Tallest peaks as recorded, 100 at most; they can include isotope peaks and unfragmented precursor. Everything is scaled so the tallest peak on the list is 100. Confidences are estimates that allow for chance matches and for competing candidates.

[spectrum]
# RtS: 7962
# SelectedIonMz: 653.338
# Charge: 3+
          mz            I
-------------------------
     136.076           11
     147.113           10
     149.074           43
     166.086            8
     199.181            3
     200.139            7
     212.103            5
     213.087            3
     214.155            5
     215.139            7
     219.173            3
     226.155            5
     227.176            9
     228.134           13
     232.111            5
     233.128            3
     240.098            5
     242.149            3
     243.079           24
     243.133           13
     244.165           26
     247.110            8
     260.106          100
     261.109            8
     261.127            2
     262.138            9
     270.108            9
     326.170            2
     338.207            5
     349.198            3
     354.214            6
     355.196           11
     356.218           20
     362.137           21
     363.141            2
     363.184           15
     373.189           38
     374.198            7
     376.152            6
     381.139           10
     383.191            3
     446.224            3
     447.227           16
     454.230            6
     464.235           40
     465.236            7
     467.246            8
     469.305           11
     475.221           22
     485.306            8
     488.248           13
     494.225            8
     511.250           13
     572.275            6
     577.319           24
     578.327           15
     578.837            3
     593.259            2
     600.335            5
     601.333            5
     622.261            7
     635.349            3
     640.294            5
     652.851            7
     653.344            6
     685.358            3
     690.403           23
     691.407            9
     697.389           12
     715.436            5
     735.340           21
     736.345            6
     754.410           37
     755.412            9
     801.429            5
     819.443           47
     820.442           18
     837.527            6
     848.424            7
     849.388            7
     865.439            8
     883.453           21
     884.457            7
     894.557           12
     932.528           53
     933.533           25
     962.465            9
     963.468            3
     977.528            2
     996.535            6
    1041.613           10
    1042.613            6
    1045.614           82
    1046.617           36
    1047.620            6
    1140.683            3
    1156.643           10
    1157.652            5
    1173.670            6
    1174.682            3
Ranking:
1. VM(ox)DIPYLNLEGPDLQPK 99%
Mods: oxidation on M2; Molecular formula: C88H140N20O28S; Share of listed intensity explained: 28%; Bond coverage: 14 of 16; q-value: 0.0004; Organism: Mus musculus; Measured neutral mass: 1956.992 Da
Peaks accounted for:
  147.113 y(1)
  244.165 y(2)
  485.306 y(4)
  600.335 y(5)
  697.389 y(6)
  349.198 y(6)++
  754.410 y(7)
  883.453 y(8)
  996.535 y(9)
  247.110 b(2)
  362.137 b(3)
  475.221 b(4)
  572.275 b(5)
  735.340 b(6)
  848.424 b(7)
  962.465 b(8)
  226.155 y(2)-H2O
  354.214 y(3)-H2O
  355.196 y(3)-NH3
  865.439 y(8)-H2O
  685.358 y(12)-NH3++
  447.227 a(4)
  270.108 internal GPD
  326.170 internal DIP
  376.152 internal M(ox)DI
  383.191 internal GPDL
  454.230 internal PDLQ
  488.248 internal PYLN
  601.333 internal PYLNL
  136.076 imm Y
  363.141 b(3) M+1
  736.345 b(6) M+1
  755.412 y(7) M+1
  884.457 y(8) M+1
  963.468 b(8) M+1

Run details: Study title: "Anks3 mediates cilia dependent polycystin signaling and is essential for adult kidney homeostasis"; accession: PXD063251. Sampled organism(s): Mus musculus. Proteolysis was carried out with trypsin. Mass spectrometer used: Q Exactive Plus.